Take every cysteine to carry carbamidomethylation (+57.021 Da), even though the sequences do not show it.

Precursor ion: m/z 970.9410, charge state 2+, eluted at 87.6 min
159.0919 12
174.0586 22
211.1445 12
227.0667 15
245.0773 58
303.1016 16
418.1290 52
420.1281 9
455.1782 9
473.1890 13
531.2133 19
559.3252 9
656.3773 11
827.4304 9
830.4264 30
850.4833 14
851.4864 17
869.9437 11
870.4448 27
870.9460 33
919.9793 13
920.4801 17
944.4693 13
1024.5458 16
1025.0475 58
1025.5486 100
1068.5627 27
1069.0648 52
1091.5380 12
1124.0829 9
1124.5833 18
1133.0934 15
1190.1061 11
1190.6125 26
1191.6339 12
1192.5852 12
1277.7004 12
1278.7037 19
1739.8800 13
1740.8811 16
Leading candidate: WSSSDWTFNPQELESK (confidence 90%)
Mass error: +4.4 ppm; Intensity explained: 9%; Bonds covered: 4 of 15; Observed mass: 1939.867 Da; Residues whose order the peaks leave open: W1-W6, P10-K16
Annotation: {"159.0919": "imm W", "830.4264": "y7", "944.4693": "y8", "1091.5380": "y9", "1192.5852": "y10"}

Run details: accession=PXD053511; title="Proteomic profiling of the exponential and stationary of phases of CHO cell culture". The sample was taken from Cricetulus griseus. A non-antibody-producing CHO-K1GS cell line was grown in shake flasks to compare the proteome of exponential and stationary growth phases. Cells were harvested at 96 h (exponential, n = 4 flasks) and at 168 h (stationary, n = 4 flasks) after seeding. Sample details: strain: CHO-K1GS (non-antibody producing); material: cell pellet; medium: CD FortiCHO with 4 mM L-glutamine; treatment: cycloheximide before harvest; dose: 100 µg/ml for 5 min; time: 96 h (exponential phase). The proteins were cleaved with trypsin. For these measurements the instrument was Orbitrap Eclipse and fragmentation was done by HCD.